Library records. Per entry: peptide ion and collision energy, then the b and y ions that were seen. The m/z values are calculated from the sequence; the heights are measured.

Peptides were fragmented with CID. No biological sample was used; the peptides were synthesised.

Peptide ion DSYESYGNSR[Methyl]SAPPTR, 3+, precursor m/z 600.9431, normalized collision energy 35
203.0663	2	b2
235.6397	4	y4²⁺
366.1296	5	b3
373.2194	4	y3
399.7327	3	y7²⁺
443.2487	7	y8²⁺
470.2722	47	y4
495.1722	16	b4
500.2701	9	y9²⁺
528.7809	34	y10²⁺
541.3093	4	y5
582.2042	10	b5
587.2440	15	b10²⁺
610.3126	40	y11²⁺
628.3413	18	y6
630.7600	8	b11²⁺
653.8286	100	y12²⁺
666.2786	41	b12²⁺
718.3499	38	y13²⁺
745.2675	6	b6
763.3313	3	b14²⁺
799.8815	40	y14²⁺
802.2890	2	b7
916.3319	2	b8
1331.5498	1	b12

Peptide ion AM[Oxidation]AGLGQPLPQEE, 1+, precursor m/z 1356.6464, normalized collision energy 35
460.2224	2	b5
502.2144	41	y4
615.2985	2	y5
645.3025	12	b7
712.3512	84	y6
742.3552	3	b8
840.4098	6	y7
855.4393	100	b9
897.4312	16	y8
952.4921	2	b10
1010.5153	5	y9
1067.5367	16	y10
1080.5507	17	b11
1138.5739	21	y11
1209.5933	39	b12

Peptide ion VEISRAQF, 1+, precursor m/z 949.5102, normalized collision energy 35
342.2024	2	b3
429.2344	2	b4
521.2831	4	y4
585.3355	28	b5
608.3151	3	y5
656.3726	10	b6
721.3992	100	y6
784.4312	37	b7